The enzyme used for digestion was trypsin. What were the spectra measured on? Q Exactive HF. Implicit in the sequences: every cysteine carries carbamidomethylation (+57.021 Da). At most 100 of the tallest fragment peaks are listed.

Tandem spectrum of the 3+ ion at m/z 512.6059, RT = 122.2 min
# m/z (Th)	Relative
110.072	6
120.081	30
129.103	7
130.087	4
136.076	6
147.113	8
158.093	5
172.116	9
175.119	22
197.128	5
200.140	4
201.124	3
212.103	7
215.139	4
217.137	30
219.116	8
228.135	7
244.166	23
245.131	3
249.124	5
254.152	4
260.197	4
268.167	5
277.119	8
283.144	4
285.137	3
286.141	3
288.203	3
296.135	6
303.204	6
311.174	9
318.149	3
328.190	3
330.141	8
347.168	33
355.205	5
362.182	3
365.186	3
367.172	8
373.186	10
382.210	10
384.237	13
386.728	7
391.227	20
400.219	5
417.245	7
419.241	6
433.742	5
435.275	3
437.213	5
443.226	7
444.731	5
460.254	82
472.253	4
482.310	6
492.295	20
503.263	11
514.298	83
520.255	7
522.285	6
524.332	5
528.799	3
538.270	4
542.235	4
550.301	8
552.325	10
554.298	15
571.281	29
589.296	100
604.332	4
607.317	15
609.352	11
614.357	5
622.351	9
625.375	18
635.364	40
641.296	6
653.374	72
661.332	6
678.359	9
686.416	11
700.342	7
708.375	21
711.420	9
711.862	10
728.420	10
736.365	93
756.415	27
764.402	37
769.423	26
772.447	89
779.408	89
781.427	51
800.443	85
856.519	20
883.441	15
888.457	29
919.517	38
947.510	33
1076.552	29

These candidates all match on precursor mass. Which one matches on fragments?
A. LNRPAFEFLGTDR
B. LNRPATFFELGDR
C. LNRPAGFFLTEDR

Pick B, LNRPATFFELGDR. b and y ions matched to peaks: 6 for A, 14 for B and 7 for C.

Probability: 99%
Peak labels:
120.081	imm. F
158.093	y1-NH3
175.119	y1
200.140	a2
228.135	b2
249.124	internal TF
277.119	internal FE
286.141	internal LGD
330.141	y3-NH3
347.168	y3
384.237	b3
443.226	y4-NH3
460.254	y4
524.332	a5
552.325	b5
571.281	y5-H2O
589.296	y5
635.364	b6-H2O
653.374	b6
711.862	y12 2+
736.365	y6
772.447	a7
800.443	b7
883.441	y7
919.517	a8
947.510	b8
1076.552	b9